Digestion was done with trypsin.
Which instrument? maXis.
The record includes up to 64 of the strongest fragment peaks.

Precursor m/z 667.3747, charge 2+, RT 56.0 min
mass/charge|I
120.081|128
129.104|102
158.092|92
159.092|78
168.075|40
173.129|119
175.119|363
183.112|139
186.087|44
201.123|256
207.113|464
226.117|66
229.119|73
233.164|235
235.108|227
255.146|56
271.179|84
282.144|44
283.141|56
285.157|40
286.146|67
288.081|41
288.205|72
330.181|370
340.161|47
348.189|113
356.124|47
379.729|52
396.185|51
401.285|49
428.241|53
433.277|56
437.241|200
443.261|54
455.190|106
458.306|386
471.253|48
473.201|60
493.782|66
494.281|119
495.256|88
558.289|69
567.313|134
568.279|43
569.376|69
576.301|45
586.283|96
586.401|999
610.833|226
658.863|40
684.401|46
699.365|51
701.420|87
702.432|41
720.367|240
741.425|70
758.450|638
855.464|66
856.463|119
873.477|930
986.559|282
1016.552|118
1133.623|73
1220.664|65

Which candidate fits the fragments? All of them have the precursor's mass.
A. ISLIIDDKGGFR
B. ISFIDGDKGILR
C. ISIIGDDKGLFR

B, namely ISFIDGDKGILR.

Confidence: 99%
Fragment assignments: 120.08 is imm(F), 158.09 is y1-NH3, 173.13 is a2, 175.12 is y1, 183.11 is b2-H2O, 201.12 is b2, 207.11 is internal SF-CO, 229.12 is internal ID, 235.11 is internal SF, 271.18 is y2-NH3, 288.08 is internal DGD, 288.21 is y2, 330.18 is b3-H2O, 348.19 is b3, 379.73 is y7^2, 401.29 is y3, 428.24 is y8-H2O^2, 437.24 is y8^2, 443.26 is b4-H2O, 458.31 is y4, 493.78 is y9^2, 558.29 is b5-H2O, 567.31 is y10^2, 569.38 is y5-NH3, 576.30 is b5, 586.40 is y5, 610.83 is y11^2, 658.86 is parent-NH3^2, 684.40 is y6-NH3, 701.42 is y6, 741.43 is y7-NH3, 758.45 is y7, 855.46 is y8-H2O, 873.48 is y8, 986.56 is y9, 1133.62 is y10, 1220.66 is y11